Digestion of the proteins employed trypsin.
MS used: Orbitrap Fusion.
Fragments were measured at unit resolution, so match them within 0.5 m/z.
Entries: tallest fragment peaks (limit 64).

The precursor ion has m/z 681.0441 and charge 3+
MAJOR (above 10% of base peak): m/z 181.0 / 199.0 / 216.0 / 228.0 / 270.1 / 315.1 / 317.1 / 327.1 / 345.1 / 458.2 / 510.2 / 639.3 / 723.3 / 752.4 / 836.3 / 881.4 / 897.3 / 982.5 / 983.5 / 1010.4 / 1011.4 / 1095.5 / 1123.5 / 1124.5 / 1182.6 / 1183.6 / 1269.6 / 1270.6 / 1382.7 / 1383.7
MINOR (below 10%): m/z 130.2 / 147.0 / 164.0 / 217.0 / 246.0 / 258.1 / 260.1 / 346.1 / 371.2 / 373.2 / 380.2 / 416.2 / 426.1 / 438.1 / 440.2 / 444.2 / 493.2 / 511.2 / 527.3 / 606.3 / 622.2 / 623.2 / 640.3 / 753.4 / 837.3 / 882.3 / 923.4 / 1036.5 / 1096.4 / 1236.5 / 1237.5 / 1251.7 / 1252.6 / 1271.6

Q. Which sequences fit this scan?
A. SQVSTGVISSLTELEHLIK (99%)

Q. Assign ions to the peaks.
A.
216.0 → b2
1269.6 → y11
982.5 → y8
1270.6 → y11 13C
1182.6 → y10
1382.7 → y12
510.2 → y4
752.4 → y6
1383.7 → y12 13C
1095.5 → y9
983.5 → y8 13C
1183.6 → y10 13C
881.4 → y7
199.0 → b2-NH3
639.3 → y5
315.1 → b3
1096.4 → y9 13C
147.0 → y1
882.3 → y7 13C
511.2 → y4 13C
622.2 → y5-NH3
493.2 → y4-NH3
1251.7 → y11-H2O
260.1 → y2
640.3 → y5 13C
373.2 → y3
753.4 → y6 13C

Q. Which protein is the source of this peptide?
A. Clostridial hydrophobic (Tery_2459, Q112A3), residues 69 to 87.

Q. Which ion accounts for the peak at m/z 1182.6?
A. Ion y10 is the peak at m/z 1182.6: the last 10 residues (SLTELEHLIK), charge 1+.

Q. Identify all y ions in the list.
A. y1, y2, y3, y4, y5, y6, y7, y8, y9, y10, y11 and y12.